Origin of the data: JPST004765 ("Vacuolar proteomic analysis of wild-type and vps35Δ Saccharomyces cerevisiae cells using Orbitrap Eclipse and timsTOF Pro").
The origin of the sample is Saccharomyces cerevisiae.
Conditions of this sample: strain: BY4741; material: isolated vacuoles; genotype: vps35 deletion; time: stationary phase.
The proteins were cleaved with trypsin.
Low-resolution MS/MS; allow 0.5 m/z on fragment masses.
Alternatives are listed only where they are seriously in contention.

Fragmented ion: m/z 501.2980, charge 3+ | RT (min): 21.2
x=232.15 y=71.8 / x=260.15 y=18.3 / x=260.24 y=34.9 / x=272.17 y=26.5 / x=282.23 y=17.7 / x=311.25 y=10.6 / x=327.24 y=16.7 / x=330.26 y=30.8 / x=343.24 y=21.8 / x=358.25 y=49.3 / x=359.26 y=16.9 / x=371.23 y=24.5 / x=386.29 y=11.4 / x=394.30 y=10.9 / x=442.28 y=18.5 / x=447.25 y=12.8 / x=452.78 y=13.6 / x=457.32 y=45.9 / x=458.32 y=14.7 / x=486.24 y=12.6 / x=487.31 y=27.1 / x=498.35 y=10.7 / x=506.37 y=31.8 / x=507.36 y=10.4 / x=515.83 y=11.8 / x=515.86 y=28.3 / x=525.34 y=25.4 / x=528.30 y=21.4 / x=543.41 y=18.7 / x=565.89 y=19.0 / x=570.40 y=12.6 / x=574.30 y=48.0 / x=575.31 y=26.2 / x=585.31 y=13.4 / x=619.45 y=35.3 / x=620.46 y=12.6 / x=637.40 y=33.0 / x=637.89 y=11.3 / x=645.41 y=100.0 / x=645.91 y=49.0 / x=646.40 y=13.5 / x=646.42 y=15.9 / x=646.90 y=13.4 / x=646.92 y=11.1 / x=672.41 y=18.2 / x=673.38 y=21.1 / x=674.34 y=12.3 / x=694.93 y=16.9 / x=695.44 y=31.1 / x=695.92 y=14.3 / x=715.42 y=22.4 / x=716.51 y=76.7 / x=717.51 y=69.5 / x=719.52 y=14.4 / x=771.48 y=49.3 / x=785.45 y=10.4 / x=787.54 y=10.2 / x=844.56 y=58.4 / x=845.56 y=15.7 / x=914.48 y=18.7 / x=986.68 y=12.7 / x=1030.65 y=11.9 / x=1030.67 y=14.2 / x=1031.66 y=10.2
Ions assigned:
ion	m/z
y2 +LK	260.24
y4 +FV	506.37
y5 +L	619.45
y6 +P	716.51
y7 +A	787.54
y8 +G	844.56
y9 +K(cm)	1030.67
y9^2	515.86
y11^2 +C(cam)V	645.41
y12^2 +V	694.93
b6	715.42
b6^2	358.25
b8^2 +AP	442.28
y4 iso1	507.36
y5 iso1	620.46
y8 iso1	845.56
y9 iso1	1031.66
ID: IVC(cam)VK(cm)GAPLFVLK - 75%
Neutral mass: 1500.872 Da